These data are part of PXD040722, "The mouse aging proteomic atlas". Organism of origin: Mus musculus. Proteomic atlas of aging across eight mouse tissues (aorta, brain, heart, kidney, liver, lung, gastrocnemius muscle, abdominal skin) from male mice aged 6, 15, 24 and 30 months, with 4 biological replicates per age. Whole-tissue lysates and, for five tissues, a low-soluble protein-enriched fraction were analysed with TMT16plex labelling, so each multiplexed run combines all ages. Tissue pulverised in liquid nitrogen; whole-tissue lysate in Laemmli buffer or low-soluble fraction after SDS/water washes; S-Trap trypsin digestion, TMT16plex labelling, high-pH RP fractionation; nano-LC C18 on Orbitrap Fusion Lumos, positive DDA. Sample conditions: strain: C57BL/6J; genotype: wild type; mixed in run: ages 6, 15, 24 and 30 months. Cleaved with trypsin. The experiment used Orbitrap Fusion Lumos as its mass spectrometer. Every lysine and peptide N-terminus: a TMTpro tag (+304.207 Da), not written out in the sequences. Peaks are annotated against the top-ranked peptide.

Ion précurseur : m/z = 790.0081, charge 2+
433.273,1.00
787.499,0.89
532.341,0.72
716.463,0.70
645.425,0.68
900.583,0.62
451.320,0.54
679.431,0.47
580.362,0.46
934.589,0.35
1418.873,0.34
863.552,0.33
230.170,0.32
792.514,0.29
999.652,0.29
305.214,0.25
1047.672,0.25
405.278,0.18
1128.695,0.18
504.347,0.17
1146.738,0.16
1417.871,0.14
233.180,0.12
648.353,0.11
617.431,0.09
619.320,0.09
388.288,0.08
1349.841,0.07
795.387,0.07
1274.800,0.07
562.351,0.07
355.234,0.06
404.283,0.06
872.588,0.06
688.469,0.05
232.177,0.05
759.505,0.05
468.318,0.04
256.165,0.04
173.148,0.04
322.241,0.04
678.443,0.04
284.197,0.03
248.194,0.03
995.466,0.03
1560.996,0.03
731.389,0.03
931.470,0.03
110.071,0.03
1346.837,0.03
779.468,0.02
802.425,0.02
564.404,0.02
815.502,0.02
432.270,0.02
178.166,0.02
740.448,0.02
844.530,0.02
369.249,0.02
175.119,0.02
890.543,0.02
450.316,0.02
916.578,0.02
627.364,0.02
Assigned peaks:
256.17  LAA internal
284.20  VLA internal
305.21  intact tag
355.23  VLAA internal
369.25  LAAI internal
405.28  a1
433.27  b1
451.32  y1
504.35  a2
532.34  b2
562.35  y2-H2O
580.36  y2
617.43  a3
645.43  b3
679.43  y3
688.47  a4
716.46  b4
759.51  a5
787.50  b5
792.51  y4
863.55  y5
872.59  a6
900.58  b6
916.58  y6-H2O
934.59  y6
999.65  b7
1047.67  y7
1128.70  b8
1146.74  y8
Proposed peptide: QVLAAIVEK (99%)
Elemental formula: C60[13C]14H129N13[15N]4O19 | Calculated mass: 1578.0002 Da | Backbone bonds with an ion: 8 of 8